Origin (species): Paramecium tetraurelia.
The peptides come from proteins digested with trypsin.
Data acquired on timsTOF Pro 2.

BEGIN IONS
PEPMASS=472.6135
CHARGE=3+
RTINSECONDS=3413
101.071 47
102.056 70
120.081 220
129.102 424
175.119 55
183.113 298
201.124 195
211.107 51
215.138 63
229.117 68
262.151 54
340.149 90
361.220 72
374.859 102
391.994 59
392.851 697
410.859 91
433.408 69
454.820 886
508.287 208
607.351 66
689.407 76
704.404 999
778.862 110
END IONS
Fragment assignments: 175.119: y1, 262.151: y2, 361.220: y3, 508.287: y4, 607.351: y5, 704.404: y6, 229.117: b2, 211.107: b2-H2O, 340.149: b3-H2O, 102.056: a1, 201.124: a2, 120.081: imm(F)
Top hit: EVELLKPVFVSR, 99%
PTMs: none
Calculated monoisotopic mass: 1414.8184 Da
Error: +0.2 ppm
Intensity explained: 42%
Bonds covered: 7 of 11
Organism: Paramecium tetraurelia
Order not shown by the fragments: E1-V2, E3-K6